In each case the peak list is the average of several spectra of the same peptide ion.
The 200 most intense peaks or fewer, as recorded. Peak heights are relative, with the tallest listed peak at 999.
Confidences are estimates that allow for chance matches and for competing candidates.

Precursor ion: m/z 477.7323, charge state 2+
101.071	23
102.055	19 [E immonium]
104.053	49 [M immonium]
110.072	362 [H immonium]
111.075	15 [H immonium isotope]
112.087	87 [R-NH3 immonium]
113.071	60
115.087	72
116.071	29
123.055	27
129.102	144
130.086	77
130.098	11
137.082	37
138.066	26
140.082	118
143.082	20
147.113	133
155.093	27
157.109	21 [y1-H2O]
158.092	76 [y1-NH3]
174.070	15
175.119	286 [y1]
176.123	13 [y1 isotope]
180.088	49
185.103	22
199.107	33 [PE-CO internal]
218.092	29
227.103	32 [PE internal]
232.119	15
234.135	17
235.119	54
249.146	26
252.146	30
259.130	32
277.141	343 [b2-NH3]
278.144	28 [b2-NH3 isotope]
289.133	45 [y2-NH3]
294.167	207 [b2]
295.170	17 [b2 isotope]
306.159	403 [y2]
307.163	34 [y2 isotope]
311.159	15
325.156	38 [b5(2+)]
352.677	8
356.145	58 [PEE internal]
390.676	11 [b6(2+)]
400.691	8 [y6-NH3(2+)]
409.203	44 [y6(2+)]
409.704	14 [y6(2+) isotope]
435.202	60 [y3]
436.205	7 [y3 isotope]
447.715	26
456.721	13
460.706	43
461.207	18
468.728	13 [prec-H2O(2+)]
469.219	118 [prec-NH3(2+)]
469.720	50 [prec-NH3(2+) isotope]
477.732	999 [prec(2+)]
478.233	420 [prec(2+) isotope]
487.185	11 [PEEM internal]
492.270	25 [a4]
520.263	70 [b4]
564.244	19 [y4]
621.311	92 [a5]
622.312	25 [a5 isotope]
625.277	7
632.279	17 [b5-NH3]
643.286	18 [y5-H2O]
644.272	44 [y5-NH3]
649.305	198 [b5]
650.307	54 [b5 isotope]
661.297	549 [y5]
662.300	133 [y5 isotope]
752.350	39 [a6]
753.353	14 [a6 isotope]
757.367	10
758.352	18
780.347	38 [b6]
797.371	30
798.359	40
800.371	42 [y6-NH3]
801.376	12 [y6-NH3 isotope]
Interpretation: HRPEEMR
Estimated confidence: 99%
Chemical formula: C38H63N15O12S
Intensity explained: 80%
Bonds covered: 6 of 6
Protein match: Pyridoxal phosphate phosphatase YigL (yigL, P27848)
Location: 116-122
Stretches of unproven order: none

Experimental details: The origin of the sample is Escherichia coli. Which fragmentation method? HCD.